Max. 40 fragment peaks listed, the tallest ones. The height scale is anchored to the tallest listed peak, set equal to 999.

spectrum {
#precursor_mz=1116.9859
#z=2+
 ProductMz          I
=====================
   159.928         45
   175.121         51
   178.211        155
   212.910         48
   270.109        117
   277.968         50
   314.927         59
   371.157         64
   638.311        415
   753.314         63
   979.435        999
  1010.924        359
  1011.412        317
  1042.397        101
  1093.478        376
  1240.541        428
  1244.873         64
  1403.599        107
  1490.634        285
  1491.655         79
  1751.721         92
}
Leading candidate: LVPGDTC[Carbamidomethyl]SYFNPEDGGWYR, probability 99%
Modifications: carbamidomethylation on C7 | Molecular formula: C100H137N25O32S | Monoisotopic mass: 2231.9582 Da | Error: -0.4 ppm | Matched intensity: 77% | Backbone bonds with an ion: 9 of 18 | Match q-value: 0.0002 | From protein: Uncharacterized protein LOC113509034 isoform X3 (LOC113509034, A0A7E5X655) | Protein's organism: Trichoplusia ni | Stretches of unproven order: L1-V2, P3-D5, T6-C7, P12-D14, G15-Y18
Peak assignments: y1 at 175.121, int(PGD) at 270.109, int(PGDT) at 371.157, y5 at 638.311, y8 at 979.435, y17^2+ at 1010.924, y9 at 1093.478, y10 at 1240.541, y11 at 1403.599, y12 at 1490.634, y14 at 1751.721

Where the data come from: The study covers Spodoptera frugiperda and Trichoplusia ni. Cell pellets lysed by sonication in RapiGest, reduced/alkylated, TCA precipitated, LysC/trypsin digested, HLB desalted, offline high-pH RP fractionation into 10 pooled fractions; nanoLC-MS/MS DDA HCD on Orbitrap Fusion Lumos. Sample conditions: strain: High Five; material: cells; extract: tryptic peptides, high pH reversed-phase prefractionated; method: MaxQuant Andromeda peak list, HCD FTMS. Digestion: trypsin. These are deconvoluted peaks, so an ion of higher charge, the precursor included, can appear at its 1+ m/z.